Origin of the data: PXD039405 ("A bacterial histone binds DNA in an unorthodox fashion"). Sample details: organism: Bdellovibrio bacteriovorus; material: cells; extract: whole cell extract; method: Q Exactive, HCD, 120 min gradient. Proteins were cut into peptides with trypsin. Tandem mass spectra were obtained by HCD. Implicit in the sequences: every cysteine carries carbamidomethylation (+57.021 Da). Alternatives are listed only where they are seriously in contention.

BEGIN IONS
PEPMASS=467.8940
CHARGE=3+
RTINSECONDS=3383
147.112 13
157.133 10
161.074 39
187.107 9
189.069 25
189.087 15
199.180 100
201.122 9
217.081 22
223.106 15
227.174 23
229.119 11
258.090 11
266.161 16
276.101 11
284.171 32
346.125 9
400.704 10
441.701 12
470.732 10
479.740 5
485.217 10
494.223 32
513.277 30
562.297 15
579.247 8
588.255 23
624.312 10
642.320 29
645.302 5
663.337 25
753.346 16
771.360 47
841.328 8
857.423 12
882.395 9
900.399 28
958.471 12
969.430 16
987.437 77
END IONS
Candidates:
- LLGMSEEETQHK (near certain, 99%)
Elemental formula: C58H96N16O22S; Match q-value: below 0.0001; Organism: Bdellovibrio bacteriovorus; Precursor neutral mass: 1400.660 Da; Order not fixed by the main ion series: G3-M4, T9-Q10
Assigned peaks: 147.112 y1, 284.171 y2, 513.277 y4, 642.320 y5, 771.360 y6, 900.399 y7, 987.437 y8, 494.223 y8^2, 588.255 y10^2, 227.174 b2, 266.161 y2-H2O, 624.312 y5-H2O, 753.346 y6-H2O, 882.395 y7-H2O, 441.701 y7-H2O^2, 969.430 y8-H2O, 485.217 y8-H2O^2, 579.247 y10-H2O^2, 199.180 a2, 161.074 int(GM-CO), 189.069 int(GM), 189.087 int(SE-CO), 217.081 int(SE), 258.090 int(GMS-H2O), 276.101 int(GMS), 346.125 int(SEE)